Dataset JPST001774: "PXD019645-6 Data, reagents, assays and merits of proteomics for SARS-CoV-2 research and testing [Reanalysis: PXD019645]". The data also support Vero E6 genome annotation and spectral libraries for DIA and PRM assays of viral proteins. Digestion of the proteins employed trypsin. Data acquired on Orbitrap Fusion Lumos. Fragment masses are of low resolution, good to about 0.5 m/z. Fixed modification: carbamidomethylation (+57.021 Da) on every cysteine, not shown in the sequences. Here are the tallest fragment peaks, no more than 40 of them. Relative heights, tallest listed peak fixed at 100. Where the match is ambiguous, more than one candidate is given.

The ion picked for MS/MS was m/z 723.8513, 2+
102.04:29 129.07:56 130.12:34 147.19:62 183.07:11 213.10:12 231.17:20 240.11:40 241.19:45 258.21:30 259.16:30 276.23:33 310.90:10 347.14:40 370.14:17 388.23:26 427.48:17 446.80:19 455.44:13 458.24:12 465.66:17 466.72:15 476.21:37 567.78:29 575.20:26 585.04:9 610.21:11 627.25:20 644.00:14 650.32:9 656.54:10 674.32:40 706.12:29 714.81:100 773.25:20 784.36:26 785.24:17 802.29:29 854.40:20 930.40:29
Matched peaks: {"147.19": "y1", "276.23": "y2", "347.14": "y3", "476.21": "y4", "575.20": "y5", "674.32": "y6", "802.29": "y7", "930.40": "y8", "465.66": "y8++", "388.23": "b3", "773.25": "b6", "129.07": "y1-H2O", "458.24": "y4-H2O", "784.36": "y7-H2O", "241.19": "b2-H2O", "370.14": "b3-H2O", "627.25": "b5-H2O", "854.40": "b7-H2O", "102.04": "a1", "231.17": "a2", "259.16": "b2 or y2-NH3", "714.81": "precursor-H2O++"}
Sequence: EEEEKQVVEAEK, probability 99%
Modified residues: none; Formula: C60H99N15O26; Theoretical neutral mass: 1445.6886 Da; Precursor mass error: -0.4 ppm; Explained intensity: 69%; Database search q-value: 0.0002; Observed mass: 1445.688 Da